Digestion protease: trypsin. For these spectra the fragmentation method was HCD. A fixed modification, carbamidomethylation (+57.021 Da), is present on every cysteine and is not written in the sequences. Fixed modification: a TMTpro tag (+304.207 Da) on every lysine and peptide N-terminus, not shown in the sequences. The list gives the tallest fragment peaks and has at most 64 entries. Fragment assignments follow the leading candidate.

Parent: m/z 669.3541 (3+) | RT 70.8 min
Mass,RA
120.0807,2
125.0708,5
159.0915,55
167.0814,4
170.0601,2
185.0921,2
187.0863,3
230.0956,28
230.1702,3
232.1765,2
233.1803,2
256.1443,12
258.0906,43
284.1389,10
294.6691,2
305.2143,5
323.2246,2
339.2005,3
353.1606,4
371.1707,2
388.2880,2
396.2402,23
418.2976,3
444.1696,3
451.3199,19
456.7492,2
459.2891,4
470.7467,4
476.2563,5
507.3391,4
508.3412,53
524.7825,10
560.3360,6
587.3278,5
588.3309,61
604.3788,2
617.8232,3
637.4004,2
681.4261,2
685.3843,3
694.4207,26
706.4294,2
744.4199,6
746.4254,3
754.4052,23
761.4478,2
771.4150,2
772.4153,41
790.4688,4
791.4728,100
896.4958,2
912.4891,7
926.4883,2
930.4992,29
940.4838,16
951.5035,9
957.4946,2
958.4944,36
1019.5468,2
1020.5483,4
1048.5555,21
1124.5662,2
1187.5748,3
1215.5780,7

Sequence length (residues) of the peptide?
12 residues long.

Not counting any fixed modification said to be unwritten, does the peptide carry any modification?
No reportable modification.

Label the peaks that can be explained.
mz,ion
451.3199,y1
508.3412,y2
694.4207,y3
791.4728,y4
396.2402,y4(2+)
951.5035,y5
476.2563,y5(2+)
1048.5555,y6
524.7825,y6(2+)
617.8232,y7(2+)
459.2891,b2
588.3309,b3
685.3843,b4
772.4153,b5
958.4944,b6
1215.5780,b8
339.2005,y3-NH3(2+)
754.4052,b5-H2O
940.4838,b6-H2O
560.3360,a3
744.4199,a5
930.4992,a6
167.0814,PS-H2O internal
185.0921,PS internal
230.0956,PC-CO internal
256.1443,WP-CO internal
258.0906,PC internal
284.1389,WP internal
353.1606,PSW-H2O internal
371.1707,PSW internal
444.1696,WPC internal
159.0915,Imm-W
305.2143,cleaved tag

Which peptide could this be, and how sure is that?
PGEPSWPCPWGK (almost certain)

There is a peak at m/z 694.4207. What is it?
Ion y3 is the peak at m/z 694.4207: the last 3 residues (WGK), charge 1+.

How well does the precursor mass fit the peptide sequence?
The calculated m/z comes out at 669.3532, for an error of +1.4 ppm.

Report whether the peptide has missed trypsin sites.
Zero missed sites.

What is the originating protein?
Cysteine--tRNA ligase, cytoplasmic (Cars1, Q9ER72), residues 411 to 422.